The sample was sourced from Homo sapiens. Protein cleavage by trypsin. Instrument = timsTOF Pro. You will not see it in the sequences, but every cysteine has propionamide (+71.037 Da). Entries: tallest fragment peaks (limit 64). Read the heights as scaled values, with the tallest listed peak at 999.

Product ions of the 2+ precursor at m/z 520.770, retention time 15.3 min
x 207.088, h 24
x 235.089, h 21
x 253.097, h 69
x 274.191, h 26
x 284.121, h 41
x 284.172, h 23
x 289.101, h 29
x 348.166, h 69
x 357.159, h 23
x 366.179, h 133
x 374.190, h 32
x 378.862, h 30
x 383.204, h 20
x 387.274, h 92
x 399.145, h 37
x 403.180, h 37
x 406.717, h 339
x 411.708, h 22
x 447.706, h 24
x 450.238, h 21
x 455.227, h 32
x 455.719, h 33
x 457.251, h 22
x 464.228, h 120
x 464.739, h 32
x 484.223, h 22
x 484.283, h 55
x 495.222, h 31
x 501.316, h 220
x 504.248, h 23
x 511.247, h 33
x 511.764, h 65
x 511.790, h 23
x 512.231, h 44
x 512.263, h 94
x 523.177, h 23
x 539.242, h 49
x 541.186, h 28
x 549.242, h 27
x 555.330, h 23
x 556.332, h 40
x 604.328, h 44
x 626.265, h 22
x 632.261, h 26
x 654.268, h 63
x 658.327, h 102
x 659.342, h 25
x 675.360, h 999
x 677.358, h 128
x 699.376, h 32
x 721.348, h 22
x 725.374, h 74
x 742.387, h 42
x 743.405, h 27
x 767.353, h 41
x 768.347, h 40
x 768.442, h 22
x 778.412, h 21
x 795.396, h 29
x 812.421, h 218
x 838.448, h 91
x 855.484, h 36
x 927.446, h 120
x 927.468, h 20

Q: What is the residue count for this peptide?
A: Length: 8 residues.

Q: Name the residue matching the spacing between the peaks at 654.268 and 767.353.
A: They sit 113.085 apart, and that matches leucine or isoleucine (L/I) (residue mass 113.084).

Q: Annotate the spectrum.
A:
274.191  y2 +VR
387.274  y3 +I
501.316  y4 +N
675.360  y5 +C
812.421  y6 +H
406.717  y6^2+
927.446  y7 +D
464.228  y7^2+
366.179  b3 +LDH
654.268  b5 +CN
767.353  b6 +I
484.283  y4-NH3
795.396  y6-NH3
455.227  y7-H2O^2+
455.719  y7-NH3^2+
348.166  b3-H2O
511.764  parent-H2O^2+
512.263  parent-NH3^2+
539.242  int(HCNI)
541.186  int(DHCN)

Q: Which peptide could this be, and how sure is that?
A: LDHCNIVR
P(correct): 99%

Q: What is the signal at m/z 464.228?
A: The signal at m/z 464.228 corresponds to y7^2+, namely the last 7 residues (DHCNIVR), charge 2+.

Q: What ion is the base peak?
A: Assignment for m/z 675.360: y5, i.e. the last 5 residues (CNIVR), charge 1+.

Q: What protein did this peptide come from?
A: Glycogen synthase kinase-3 beta (GSK3B, P49841), residues 104 to 111 (other genes whose proteins hold it: 1).

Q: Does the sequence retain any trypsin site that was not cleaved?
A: No, none.